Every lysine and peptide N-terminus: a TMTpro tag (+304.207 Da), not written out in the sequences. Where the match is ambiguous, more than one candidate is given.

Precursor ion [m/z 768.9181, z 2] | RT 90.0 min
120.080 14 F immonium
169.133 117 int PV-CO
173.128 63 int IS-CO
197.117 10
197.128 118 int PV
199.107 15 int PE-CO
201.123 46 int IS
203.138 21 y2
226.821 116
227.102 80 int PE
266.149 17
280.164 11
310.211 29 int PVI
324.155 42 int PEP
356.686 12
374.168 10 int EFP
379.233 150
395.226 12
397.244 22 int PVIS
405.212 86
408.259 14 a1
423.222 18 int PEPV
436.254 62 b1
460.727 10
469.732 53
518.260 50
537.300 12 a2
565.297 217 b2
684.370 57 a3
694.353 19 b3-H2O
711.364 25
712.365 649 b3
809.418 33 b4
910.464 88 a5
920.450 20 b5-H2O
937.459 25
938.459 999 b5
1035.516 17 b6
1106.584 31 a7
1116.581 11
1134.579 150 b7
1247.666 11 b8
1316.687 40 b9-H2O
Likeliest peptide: MEFPEPVISIA [confident]
Modified residues: only the fixed ones
Molecular formula: C65[13C]7H114N12[15N]2O20S
Observed mass: 1535.822 Da

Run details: The digesting enzyme was trypsin. Data acquired on Orbitrap Fusion Lumos.